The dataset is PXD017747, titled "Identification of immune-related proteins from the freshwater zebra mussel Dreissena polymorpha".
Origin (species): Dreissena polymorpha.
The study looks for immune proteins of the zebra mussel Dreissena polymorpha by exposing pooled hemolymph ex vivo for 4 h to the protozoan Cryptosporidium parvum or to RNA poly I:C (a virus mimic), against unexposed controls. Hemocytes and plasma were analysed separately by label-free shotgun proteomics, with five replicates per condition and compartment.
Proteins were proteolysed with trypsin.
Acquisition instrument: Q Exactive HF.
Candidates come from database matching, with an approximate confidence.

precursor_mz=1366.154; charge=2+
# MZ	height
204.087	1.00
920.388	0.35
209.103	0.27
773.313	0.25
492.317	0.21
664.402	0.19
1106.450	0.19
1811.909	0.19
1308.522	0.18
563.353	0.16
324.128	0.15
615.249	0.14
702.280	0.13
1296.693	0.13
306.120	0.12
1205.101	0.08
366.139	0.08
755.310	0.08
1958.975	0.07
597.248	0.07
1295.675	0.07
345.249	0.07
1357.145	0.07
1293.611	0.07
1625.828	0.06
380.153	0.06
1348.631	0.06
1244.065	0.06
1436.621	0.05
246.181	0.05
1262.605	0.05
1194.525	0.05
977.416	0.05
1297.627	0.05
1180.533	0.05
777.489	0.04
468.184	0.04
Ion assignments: y2 (246.181); y3 (345.249); y4 (492.317); y5 (563.353); y6 (664.402); y7 (777.489); y12 (1295.675); y15 (1625.828); y17 (1811.909); y18 (1958.975); y25++ (1297.627); b2 (209.103); b3 (324.128); b5 (468.184); b6 (615.249); b7 (702.280); b8 (773.313); b9 (920.388); b10 (977.416); b11 (1106.450); b13 (1308.522); b14 (1436.621); b3-H2O (306.120); b6-H2O (597.248); b8-H2O (755.310); prec-H2O++ (1357.145)
Best hit: HADGSFSAFGESDKSGSTWLTAFVVK
Probability: 99%
PTMs: none; Formula: C123H179N31O40; Explained intensity: 66%; Cleavages seen: 18 of 25; Observed mass: 2730.293 Da; Residues the ladder does not order: G4-S5, S12-D13, S15-W19, V25-K26